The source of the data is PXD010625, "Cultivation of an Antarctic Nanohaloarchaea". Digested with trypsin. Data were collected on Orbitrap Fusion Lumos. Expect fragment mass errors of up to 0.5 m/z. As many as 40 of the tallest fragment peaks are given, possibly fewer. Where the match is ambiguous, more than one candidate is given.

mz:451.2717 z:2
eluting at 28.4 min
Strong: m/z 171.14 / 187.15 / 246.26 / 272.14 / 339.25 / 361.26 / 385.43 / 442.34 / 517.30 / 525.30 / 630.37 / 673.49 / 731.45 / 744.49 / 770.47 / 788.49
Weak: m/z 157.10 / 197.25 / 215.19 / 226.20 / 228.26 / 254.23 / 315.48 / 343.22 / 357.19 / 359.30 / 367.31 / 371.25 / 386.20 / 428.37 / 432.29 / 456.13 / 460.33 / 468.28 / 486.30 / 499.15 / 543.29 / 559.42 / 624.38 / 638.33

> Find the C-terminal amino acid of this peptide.
K, lysine.

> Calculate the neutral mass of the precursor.
(m/z − 1.00728) × 2 = 900.529 Da.

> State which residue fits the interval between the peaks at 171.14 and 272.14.
Gap 101.00: threonine (T), residue mass 101.05.

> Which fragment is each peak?
  246.26 y2 +VK
  361.26 y3 +D
  460.33 y4 +V
  517.30 y5 +G
  630.37 y6 +I
  731.45 y7 +T
  788.49 y8 +G
  171.14 b2 +LG
  272.14 b3 +T
  228.26 y2-H2O
  343.22 y3-H2O
  254.23 b3-H2O
  367.31 b4-H2O
  638.33 b7-H2O
  357.19 y7-H2O++ or a4

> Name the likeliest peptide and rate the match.
LGTIGVDVK
Chance of being right: 99%